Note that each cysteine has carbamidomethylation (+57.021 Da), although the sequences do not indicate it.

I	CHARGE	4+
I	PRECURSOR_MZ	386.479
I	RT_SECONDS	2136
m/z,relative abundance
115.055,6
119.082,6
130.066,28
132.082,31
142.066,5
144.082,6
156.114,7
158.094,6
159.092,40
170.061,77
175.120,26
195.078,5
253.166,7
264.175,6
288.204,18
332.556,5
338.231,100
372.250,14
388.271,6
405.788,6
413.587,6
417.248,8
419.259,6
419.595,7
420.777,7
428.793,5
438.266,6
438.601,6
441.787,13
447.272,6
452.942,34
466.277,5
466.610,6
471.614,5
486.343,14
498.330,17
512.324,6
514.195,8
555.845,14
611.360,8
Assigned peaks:
175.120,y1+ +R
288.204,y2+ +L
486.343,y4+ +VV
372.250,y6++ +TR
338.231,y8+++ +LR
419.259,y10+++ +QD
452.942,y11+++ +T
158.094,y1-NH3+
441.787,y7-NH3++
498.330,y8-NH3++
555.845,y9-NH3++
514.195,b4-NH3+
159.092,imm W
419.595,y10+++ isotope
First choice: WTQDLRTRVVLR (99%)
Modified residues: none
Monoisotopic mass: 1541.8790 Da
Share of listed intensity explained: 54%
Bonds covered: 7 of 11
Species: Homo sapiens
Observed mass: 1541.887 Da

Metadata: The sample was taken from Homo sapiens. The protease here was trypsin. The method of fragmentation was HCD.